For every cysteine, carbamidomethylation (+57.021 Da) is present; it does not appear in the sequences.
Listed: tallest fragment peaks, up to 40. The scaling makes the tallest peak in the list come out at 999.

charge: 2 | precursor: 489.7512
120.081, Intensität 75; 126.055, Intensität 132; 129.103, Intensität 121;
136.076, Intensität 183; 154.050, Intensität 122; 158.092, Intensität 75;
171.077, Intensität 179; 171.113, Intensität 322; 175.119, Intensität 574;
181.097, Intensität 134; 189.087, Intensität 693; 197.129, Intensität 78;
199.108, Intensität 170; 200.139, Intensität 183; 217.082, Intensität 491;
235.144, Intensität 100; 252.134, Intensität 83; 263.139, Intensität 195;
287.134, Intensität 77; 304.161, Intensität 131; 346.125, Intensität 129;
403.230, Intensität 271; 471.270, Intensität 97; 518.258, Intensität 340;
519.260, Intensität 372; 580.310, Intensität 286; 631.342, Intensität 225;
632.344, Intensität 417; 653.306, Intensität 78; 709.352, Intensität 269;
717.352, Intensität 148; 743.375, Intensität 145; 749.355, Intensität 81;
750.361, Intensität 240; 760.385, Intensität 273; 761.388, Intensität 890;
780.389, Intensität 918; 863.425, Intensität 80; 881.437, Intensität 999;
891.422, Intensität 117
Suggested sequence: PTAEYIER 99%
PTMs: none
Chemical formula: C43H67N11O15
Mass error: +6.2 ppm
Explained intensity: 41%
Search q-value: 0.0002
Neutral mass: 977.488 Da
Peak labels:
136.076  Imm-Y
158.092  y(1)-NH3
171.113  a(2)
175.119  y(1)
181.097  b(2)-H2O
199.108  b(2)
252.134  b(3)-H2O
287.134  y(2)-NH3
304.161  y(2)
580.310  y(4)
709.352  y(5)
780.389  y(6)
863.425  y(7)-H2O
881.437  y(7)

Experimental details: The sample was prepared from Moorella thermoacetica ATCC 39073. Recorded for this sample: strain: ATCC 39073. Enzyme: trypsin. Mass spectrometer: Orbitrap Fusion Lumos. Fragmentation method: HCD.